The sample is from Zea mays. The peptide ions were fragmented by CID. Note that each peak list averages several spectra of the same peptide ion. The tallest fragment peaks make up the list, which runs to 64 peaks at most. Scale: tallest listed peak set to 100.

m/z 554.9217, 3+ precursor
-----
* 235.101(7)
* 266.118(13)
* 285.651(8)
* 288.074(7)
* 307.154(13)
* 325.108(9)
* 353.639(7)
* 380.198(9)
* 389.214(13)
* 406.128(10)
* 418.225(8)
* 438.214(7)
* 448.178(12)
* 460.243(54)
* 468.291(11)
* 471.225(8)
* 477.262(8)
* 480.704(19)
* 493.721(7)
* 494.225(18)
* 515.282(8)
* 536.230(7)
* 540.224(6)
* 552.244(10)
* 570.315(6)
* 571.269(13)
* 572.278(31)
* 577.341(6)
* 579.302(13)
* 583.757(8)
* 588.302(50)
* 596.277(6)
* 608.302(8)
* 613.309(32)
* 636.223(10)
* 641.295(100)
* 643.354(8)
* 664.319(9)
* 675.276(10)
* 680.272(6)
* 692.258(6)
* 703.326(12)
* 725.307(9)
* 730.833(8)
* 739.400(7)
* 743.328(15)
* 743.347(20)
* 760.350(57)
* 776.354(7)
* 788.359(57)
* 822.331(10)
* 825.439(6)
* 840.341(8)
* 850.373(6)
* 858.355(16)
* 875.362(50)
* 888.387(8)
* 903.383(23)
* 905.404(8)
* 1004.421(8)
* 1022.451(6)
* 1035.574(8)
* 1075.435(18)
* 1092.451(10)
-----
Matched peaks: b5 at 641.295, y7 at 760.350, b6 at 788.359, y4 at 460.243, y8 at 875.362, y5 at 588.302, b7 at 903.383, b8^2 at 480.704, b9 at 1075.435, b4 at 494.225, y8-17 at 858.355, y7-17 at 743.328, y5-17 at 571.269, y3 at 389.214, int HQ at 266.118, y6 at 703.326, y9-18 at 1004.421, y5-18^2 at 285.651, int DGD at 288.074, y9 at 1022.451
Ranking:
- IHQDFFDGDQADVR, 99%
PTMs: none
Molecular formula: C72H103N21O25
Calculated monoisotopic mass: 1661.7434 Da